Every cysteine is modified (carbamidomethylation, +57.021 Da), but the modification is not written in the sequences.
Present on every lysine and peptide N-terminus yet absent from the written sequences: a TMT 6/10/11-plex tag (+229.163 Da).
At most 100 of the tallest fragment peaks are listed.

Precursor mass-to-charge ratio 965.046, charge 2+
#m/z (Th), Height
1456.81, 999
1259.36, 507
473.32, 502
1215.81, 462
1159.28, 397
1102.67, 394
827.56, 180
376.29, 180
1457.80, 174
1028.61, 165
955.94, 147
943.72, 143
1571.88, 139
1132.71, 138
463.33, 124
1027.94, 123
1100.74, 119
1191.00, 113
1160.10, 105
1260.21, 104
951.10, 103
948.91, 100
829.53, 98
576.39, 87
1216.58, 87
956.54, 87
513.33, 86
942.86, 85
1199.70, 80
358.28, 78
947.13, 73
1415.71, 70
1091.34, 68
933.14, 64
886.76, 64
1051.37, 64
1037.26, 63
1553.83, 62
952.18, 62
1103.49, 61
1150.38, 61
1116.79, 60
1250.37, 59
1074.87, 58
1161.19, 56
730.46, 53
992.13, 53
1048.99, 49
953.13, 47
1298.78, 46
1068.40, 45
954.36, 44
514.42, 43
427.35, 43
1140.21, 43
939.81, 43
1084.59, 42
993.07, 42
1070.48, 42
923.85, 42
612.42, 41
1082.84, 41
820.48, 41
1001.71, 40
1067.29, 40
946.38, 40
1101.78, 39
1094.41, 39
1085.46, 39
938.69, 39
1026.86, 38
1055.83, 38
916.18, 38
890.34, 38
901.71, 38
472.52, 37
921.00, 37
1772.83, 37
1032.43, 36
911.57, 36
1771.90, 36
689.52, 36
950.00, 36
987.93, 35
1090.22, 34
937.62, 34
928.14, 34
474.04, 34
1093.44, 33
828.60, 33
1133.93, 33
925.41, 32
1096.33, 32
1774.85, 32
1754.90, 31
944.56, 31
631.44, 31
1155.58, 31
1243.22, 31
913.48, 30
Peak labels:
mz,ion
514.42,y4
827.56,y7
1100.74,y10
1199.70,y11
1298.78,y12
1456.81,y14
1571.88,y15
358.28,b1
473.32,b2
631.44,b4
730.46,b5
829.53,b6
1102.67,b9
1215.81,b10
1415.71,b12
1553.83,y15-H2O
513.33,b3-NH3
1084.59,b9-H2O
955.94,precursor-H2O 2+
828.60,y7 iso1
1101.78,y10 iso1
1103.49,b9 iso1
1457.80,y14 iso1
Interpretation: QN[+0.9840]GTVVGTDIAELLLR
Certainty: 99%
Competing matches: none
Calculated monoisotopic mass: 1928.0781 Da | Explained intensity: 43% | Cleavages seen: 8 of 15 | Observed mass: 1928.077 Da

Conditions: Sampled organism(s): Homo sapiens. Protein cleavage by trypsin. The measurements used Orbitrap Fusion Lumos as the mass spectrometer and CID for fragmentation. Fragment masses are of low resolution, good to about 0.5 m/z.